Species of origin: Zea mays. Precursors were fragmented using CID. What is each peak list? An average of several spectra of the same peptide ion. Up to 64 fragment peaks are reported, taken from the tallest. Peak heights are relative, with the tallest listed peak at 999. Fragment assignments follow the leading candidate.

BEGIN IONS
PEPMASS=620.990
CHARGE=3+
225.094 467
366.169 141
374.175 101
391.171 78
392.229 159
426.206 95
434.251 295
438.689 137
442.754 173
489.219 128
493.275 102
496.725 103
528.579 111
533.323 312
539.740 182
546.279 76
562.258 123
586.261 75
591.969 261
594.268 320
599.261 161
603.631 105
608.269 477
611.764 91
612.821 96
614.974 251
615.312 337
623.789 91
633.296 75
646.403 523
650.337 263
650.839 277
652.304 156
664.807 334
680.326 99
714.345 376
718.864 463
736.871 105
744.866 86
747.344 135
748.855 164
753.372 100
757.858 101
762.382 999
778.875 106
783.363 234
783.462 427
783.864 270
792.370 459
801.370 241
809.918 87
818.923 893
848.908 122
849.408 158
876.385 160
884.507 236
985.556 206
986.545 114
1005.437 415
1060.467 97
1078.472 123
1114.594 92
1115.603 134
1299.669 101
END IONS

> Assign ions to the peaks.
[(434.25, "y4+"), (533.32, "y5+"), (646.40, "y6+"), (783.46, "y7+"), (392.23, "y7++"), (884.51, "y8+"), (442.75, "y8++"), (985.56, "y9+"), (493.28, "y9++"), (1114.59, "y10+"), (1299.67, "y12+"), (650.34, "y12++"), (718.86, "y13++"), (762.38, "y14++"), (818.92, "y15++"), (546.28, "y15+++"), (591.97, "y16+++"), (225.09, "b2+"), (562.26, "b5+"), (747.34, "b7+"), (374.18, "b7++"), (876.39, "b8+"), (438.69, "b8++"), (489.22, "b9++"), (1078.47, "b10+"), (539.74, "b10++"), (608.27, "b11++"), (664.81, "b12++"), (714.35, "b13++"), (757.86, "b14++"), (801.37, "b15++"), (612.82, "y11-H2O++"), (753.37, "y14-H2O++"), (809.92, "y15-H2O++"), (1060.47, "b10-H2O+"), (599.26, "b11-H2O++"), (748.86, "b14-H2O++"), (792.37, "b15-H2O++"), (848.91, "b16-H2O++"), (849.41, "b16-NH3++"), (614.97, "parent-H2O+++"), (615.31, "parent-NH3+++"), (650.84, "y12++ iso1"), (986.55, "y9+ iso1")]

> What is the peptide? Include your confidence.
SHISHGQETTHLVSSIK (secure, 99%)